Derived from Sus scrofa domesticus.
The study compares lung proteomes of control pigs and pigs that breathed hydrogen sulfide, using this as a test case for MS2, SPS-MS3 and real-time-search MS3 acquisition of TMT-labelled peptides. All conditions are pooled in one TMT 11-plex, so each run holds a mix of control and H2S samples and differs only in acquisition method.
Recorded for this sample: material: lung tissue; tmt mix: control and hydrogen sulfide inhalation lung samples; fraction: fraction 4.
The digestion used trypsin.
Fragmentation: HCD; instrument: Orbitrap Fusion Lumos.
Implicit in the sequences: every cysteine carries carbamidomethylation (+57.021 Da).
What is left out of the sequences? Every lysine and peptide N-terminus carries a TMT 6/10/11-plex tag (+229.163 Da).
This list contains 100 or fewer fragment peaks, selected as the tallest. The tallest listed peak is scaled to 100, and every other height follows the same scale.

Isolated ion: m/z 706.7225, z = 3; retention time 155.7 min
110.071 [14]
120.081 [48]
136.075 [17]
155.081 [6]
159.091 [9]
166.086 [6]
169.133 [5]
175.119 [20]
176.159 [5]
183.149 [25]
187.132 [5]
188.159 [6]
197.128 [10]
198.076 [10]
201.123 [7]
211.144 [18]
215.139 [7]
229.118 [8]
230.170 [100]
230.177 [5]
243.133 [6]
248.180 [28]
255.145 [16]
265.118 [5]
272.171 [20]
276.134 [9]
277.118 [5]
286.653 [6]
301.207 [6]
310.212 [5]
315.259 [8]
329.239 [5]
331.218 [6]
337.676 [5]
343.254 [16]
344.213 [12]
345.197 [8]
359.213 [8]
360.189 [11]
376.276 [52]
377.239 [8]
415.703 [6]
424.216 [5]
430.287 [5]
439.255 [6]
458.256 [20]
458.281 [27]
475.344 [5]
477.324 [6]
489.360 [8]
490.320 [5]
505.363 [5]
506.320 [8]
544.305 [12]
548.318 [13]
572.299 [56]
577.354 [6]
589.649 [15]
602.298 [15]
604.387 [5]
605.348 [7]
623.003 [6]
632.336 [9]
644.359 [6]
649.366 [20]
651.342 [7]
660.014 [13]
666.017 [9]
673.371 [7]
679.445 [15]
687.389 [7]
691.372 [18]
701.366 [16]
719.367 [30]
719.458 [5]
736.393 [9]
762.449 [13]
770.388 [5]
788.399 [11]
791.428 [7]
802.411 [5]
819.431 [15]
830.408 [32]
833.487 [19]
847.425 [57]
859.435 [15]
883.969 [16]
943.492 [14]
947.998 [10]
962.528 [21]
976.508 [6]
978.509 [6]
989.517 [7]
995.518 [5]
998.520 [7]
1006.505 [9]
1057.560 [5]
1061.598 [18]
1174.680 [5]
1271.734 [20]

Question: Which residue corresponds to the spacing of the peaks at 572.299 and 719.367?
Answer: Gap of 147.068 observed, consistent with residue mass 147.068 for phenylalanine (F).

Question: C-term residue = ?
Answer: Arginine, i.e. R.

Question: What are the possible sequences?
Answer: NNNFQPLVEALTYIPR
How sure: near certain, 99%
Runners-up: none

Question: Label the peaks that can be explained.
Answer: cleaved tag at 230.170; b5 at 847.425; b3 at 572.299; immonium F at 120.081; b4 at 719.367; y8 at 962.528; y11 at 1271.734; y2 at 272.171; y5 at 649.366; b2 at 458.256; y1 at 175.119; y7 at 833.487; y9 at 1061.598; a4 at 691.372; immonium Y at 136.075; y2-17 at 255.145; a5 at 819.431; y6 at 762.449; y4 at 548.318; a3 at 544.305; b1 at 344.213; y5-17 at 632.336; PLVE internal at 439.255; PLV internal at 310.212; b7 at 1057.560; y10 at 1174.680